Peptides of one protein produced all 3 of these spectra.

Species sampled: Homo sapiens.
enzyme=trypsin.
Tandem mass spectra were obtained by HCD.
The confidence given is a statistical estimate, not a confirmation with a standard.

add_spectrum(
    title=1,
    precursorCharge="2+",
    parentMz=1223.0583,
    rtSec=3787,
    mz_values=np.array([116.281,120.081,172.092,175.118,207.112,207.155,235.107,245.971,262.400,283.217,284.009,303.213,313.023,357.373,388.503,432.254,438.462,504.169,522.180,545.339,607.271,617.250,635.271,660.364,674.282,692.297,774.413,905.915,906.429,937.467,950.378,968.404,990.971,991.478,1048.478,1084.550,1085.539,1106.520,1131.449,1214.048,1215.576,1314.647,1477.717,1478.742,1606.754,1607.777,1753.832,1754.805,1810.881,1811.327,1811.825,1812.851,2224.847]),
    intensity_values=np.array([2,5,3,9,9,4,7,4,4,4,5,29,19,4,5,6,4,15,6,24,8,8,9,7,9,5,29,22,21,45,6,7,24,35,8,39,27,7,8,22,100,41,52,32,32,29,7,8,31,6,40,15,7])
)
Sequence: SFDDGLGFEYVMFYNDIEKR - 99%
Peak identities:
175.118 y_1
303.213 y_2
432.254 y_3
545.339 y_4
660.364 y_5
774.413 y_6
937.467 y_7
1084.550 y_8
1215.576 y_9
1314.647 y_10
1477.717 y_11
1606.754 y_12
1753.832 y_13
1810.881 y_14
905.915 y_14^2
990.971 y_16^2
1048.478 y_17^2
235.107 b_2
522.180 b_5
635.271 b_6
692.297 b_7
968.404 b_9
1131.449 b_10
504.169 b_5-18
617.250 b_6-18
674.282 b_7-18
950.378 b_9-18
207.112 a_2
607.271 a_6
1214.048 p-18^2
120.081 immonium F
991.478 y_16^2 isotope

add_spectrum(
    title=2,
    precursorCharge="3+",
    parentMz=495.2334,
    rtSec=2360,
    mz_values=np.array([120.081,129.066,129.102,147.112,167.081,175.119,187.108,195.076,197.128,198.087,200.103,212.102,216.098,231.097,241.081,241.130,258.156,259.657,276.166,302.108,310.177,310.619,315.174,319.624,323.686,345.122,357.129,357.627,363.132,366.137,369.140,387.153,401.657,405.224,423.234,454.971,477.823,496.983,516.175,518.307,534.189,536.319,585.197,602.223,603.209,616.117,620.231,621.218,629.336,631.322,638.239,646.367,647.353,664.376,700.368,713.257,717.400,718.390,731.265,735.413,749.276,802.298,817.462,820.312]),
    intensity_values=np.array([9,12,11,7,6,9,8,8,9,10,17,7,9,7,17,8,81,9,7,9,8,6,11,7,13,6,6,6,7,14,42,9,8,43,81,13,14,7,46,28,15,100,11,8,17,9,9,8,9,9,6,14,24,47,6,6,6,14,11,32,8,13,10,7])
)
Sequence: EEQM[Oxidation]SQAQLFTR - 99%
Peak identities:
175.119 y_1
276.166 y_2
423.234 y_3
536.319 y_4
664.376 y_5
735.413 y_6
387.153 b_3
534.189 b_4
621.218 b_5
749.276 b_6
820.312 b_7
258.156 y_2-18
405.224 y_3-18
518.307 y_4-18
259.657 y_4-18^2
646.367 y_5-18
647.353 y_5-17
323.686 y_5-18^2
717.400 y_6-18
718.390 y_6-17
241.081 b_2-18
369.140 b_3-18
516.175 b_4-18
603.209 b_5-18
731.265 b_6-18
802.298 b_7-18
231.097 a_2
198.087 internal-SQ-18
200.103 internal-QA
216.098 internal-SQ
345.122 internal-QM[Oxidation]S-18
363.132 internal-QM[Oxidation]S
120.081 immonium F

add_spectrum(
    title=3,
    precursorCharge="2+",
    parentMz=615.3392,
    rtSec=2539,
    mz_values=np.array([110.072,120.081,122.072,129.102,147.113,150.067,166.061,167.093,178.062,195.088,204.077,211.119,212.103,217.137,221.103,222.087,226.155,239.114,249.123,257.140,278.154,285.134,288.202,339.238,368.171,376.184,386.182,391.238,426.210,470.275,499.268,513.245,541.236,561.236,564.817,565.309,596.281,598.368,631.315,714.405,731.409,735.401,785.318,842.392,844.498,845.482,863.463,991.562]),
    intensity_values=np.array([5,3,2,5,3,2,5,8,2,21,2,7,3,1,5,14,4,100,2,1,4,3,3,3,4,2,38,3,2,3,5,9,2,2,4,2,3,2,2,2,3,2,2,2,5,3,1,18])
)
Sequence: THFLDPKLMK - 99%
Peak identities:
147.113 y_1
278.154 y_2
391.238 y_3
731.409 y_6
844.498 y_7
991.562 y_8
564.817 y_9^2
239.114 b_2
386.182 b_3
499.268 b_4
129.102 y_1-18
221.103 b_2-18
368.171 b_3-18
596.281 b_5-18
211.119 a_2
226.155 internal-PK
257.140 internal-HF-28
285.134 internal-HF
339.238 internal-PKL
376.184 internal-FLD
513.245 internal-HFLD
110.072 immonium H
120.081 immonium F

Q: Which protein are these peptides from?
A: Acyl-coenzyme A thioesterase THEM4 (THEM4, Q5T1C6).

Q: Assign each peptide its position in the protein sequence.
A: THFLDPKLMK (92-101), EEQMSQAQLFTR (102-113), SFDDGLGFEYVMFYNDIEKR (114-133).

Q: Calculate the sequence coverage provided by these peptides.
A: 18% of the sequence (42 out of 240 residues).